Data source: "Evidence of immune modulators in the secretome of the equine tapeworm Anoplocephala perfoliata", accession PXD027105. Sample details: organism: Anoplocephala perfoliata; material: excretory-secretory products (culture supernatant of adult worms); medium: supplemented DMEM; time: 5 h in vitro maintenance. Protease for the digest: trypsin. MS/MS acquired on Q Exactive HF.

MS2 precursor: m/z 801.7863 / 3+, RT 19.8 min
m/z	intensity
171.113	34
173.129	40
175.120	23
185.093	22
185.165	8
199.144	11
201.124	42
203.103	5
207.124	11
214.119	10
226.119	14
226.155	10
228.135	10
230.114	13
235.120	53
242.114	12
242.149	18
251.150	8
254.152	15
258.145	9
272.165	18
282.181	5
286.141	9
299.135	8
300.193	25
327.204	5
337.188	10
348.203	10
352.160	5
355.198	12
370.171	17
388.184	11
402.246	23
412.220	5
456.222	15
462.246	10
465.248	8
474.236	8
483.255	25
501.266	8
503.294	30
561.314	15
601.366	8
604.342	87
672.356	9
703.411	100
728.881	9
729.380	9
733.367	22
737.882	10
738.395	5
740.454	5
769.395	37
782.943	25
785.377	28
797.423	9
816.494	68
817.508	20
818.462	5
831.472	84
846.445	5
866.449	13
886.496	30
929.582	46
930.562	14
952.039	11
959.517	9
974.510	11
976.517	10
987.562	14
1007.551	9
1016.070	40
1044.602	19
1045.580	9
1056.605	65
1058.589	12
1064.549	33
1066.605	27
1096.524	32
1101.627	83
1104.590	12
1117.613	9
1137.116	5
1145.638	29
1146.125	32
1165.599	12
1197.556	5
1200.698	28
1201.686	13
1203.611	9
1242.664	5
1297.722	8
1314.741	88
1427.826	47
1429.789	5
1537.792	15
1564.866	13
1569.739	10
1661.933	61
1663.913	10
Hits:
1) IGTTGAIQPHINVGDILVTTGAVR, probability 98%
Formula: C105H179N31O33; Theoretical neutral mass: 2402.3282 Da; Precursor error: +3.7 ppm; Intensity explained: 68%; Cleavages seen: 20 of 23; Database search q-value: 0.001; Precursor neutral mass: 2402.337 Da
Ion assignments: 703.411 y7; 1314.741 y13; 604.342 y6; 831.472 y16^2+; 1101.627 y11; 816.494 y8; 1661.933 y16; 235.120 int. PH; 1427.826 y14; 929.582 y9; 201.124 int. VT; 173.129 int. VT-CO; 1016.070 y20^2+; 171.113 b2; 886.496 y17-H2O^2+; 503.294 y5; 1145.638 y23^2+; 1200.698 y12; 1066.605 y21^2+; 483.255 b6-H2O; 782.943 y15^2+; 402.246 y4; 175.120 y1; 185.093 int. TT-H2O; 1044.602 y10; 242.149 int. IQ; 254.152 b3-H2O; 561.314 int. PHINV; 987.562 y19^2+; 226.119 int. QP; 1564.866 y15; 230.114 int. TGA; 355.198 b4-H2O; 207.124 int. PH-CO; 952.039 y18^2+; 462.246 int. PHIN; 976.517 b10; 228.135 int. IN; 737.882 b15^2+; 214.119 int. NV; 348.203 int. PHI; 1007.551 y20-NH3^2+; 729.380 b15-NH3^2+; 286.141 int. GDI; 728.881 b15-H2O^2+; 501.266 b6; 1297.722 y13-NH3; 251.150 int. HI; 1137.116 y23-NH3^2+; 203.103 int. TT; 412.220 b5-H2O; 327.204 int. INV